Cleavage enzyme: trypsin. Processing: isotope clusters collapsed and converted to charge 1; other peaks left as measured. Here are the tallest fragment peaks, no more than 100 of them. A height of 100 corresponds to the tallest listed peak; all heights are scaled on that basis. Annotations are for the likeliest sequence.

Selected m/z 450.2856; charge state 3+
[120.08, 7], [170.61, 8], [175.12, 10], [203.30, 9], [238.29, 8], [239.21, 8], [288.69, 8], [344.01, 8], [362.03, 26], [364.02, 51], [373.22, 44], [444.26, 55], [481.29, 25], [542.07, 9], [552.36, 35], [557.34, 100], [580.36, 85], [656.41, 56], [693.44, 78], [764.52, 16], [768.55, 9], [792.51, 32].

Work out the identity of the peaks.
y1 = 175.12; y3 = 373.22; y4 = 444.26; b5 = 481.29; a6 = 552.36; y5 = 557.34; b6 = 580.36; y6 = 656.41; b7 = 693.44; b8 = 792.51

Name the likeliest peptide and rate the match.
GRGPIVLVLAPTR
Est. probability: 99%

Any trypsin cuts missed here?
1 altogether: after R2.

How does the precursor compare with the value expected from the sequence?
The deviation from the calculated m/z of 450.2856 is -0.1 ppm.

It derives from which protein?
RNA helicase (LOC113496474, A0A7E5VT89, Trichoplusia ni), residues 166 to 178.

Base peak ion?
Assignment for m/z 557.34: y5, i.e. the last 5 residues (LAPTR), charge 1+.